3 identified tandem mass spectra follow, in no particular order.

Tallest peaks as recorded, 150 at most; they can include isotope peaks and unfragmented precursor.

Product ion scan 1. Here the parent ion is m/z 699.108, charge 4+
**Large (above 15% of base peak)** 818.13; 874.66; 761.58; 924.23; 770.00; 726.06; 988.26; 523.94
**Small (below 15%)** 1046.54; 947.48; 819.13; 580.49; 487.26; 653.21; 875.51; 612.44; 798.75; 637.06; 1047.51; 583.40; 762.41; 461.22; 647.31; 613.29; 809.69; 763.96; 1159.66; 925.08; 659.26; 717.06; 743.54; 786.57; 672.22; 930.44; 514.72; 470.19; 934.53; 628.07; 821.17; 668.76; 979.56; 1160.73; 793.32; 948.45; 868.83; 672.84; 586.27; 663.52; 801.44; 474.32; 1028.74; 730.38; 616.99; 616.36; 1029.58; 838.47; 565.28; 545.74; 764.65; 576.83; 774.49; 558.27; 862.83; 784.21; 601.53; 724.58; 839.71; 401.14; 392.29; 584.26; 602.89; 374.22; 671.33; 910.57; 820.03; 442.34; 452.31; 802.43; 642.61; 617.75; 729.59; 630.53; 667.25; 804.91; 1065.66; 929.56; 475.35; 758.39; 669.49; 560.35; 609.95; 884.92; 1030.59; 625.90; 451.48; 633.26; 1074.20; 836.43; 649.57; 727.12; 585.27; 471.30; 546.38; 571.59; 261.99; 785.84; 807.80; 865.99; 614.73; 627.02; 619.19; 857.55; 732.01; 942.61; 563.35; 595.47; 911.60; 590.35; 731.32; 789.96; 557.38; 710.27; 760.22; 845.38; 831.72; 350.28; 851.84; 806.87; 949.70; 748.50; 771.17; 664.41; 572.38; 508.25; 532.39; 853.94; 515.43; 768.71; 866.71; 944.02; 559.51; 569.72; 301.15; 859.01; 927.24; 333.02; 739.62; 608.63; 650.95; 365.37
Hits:
#1 ATSNIC(+57.02)TAQVLLANIASMYAVYHGPK: confident
Backbone bonds with an ion: 9 of 25
Observed mass: 2792.403 Da
Assigned peaks: 934.53 y(8), 726.06 y(13)++, 761.58 y(14)++, 818.13 y(15)++, 874.66 y(16)++, 924.23 y(17)++, 988.26 y(18)++, 770.00 y(21)+++, 487.26 b(5), 647.31 b(6), 947.48 b(9), 1046.54 b(10), 523.94 b(10)++, 1159.66 b(11), 580.49 b(11)++, 653.21 y(18)-H2O+++, 730.38 b(7)-H2O, 731.32 b(7)-H2O iso1, 948.45 b(9) iso1, 1160.73 b(11) iso1

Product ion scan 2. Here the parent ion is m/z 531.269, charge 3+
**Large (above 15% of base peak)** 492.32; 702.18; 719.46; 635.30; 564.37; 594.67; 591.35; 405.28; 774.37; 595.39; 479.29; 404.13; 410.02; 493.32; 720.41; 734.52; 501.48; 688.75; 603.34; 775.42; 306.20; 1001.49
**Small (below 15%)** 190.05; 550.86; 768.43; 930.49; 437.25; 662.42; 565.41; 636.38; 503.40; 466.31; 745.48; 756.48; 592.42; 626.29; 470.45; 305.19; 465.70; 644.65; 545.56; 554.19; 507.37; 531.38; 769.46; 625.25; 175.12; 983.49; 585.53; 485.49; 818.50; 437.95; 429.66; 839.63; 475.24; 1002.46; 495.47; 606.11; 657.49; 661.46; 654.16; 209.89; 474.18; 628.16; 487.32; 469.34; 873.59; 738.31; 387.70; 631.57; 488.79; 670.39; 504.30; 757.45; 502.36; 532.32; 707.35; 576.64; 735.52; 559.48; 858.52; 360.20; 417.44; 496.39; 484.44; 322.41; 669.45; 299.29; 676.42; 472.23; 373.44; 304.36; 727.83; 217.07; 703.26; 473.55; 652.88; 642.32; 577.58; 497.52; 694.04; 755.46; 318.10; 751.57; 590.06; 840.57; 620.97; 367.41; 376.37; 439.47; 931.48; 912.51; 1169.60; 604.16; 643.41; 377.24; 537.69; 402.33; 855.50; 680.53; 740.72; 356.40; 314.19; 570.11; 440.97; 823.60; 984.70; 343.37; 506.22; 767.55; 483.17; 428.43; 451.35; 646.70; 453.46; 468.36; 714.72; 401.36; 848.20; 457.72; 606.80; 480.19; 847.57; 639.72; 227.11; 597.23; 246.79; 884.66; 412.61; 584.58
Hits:
#1 SESIDEIVGAVSVMR: confident
Backbone bonds with an ion: 10 of 14
Observed mass: 1590.785 Da
Assigned peaks: 175.12 y(1), 306.20 y(2), 405.28 y(3), 492.32 y(4), 591.35 y(5), 662.42 y(6), 719.46 y(7), 818.50 y(8), 410.02 y(8)++, 466.31 y(9)++, 688.75 y(13)++, 217.07 b(2), 774.37 b(7), 437.25 b(8)++, 930.49 b(9), 465.70 b(9)++, 1001.49 b(10), 501.48 b(10)++, 550.86 b(11)++, 594.67 b(12)++, 493.32 y(4) iso1, 592.42 y(5) iso1, 720.41 y(7) iso1, 775.42 b(7) iso1, 1002.46 b(10) iso1

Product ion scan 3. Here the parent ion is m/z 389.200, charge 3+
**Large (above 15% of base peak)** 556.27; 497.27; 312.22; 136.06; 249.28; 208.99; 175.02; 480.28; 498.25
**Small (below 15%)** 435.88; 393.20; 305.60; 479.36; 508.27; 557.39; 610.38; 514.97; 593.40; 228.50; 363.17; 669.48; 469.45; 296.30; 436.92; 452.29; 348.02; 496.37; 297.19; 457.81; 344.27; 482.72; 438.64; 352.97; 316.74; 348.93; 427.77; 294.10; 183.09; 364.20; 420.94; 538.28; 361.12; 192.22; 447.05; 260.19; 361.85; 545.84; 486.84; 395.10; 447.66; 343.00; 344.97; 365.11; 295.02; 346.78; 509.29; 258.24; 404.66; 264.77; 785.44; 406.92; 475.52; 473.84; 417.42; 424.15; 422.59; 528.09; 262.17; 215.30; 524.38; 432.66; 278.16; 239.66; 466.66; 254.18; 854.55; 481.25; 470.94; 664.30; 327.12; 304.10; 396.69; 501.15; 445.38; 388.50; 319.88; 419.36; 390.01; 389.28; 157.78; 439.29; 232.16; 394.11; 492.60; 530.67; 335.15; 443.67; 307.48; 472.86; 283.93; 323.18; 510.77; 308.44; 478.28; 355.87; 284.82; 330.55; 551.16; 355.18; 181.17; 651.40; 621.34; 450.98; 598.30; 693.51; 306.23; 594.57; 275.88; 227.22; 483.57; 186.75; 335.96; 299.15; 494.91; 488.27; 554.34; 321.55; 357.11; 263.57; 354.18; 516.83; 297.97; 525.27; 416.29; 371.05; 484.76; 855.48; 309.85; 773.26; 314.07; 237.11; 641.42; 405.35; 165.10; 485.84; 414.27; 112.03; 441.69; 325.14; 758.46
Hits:
#1 HASPYINAHR: confident
Backbone bonds with an ion: 8 of 9
Observed mass: 1164.578 Da
Assigned peaks: 175.02 y(1), 312.22 y(2), 497.27 y(4), 249.28 y(4)++, 610.38 y(5), 305.60 y(5)++, 435.88 y(7)++, 514.97 y(9)++, 208.99 b(2), 296.30 b(3), 393.20 b(4), 556.27 b(5), 669.48 b(6), 480.28 y(4)-NH3, 479.36 y(8)++ or y(4)-H2O, 136.06 Imm-Y, 394.11 b(4) iso1, 481.25 y(4)-NH3 iso1, 498.25 y(4) iso1, 557.39 b(5) iso1

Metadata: The protein sample was treated with trypsin for digestion. Fragment masses are of low resolution, good to about 0.5 m/z.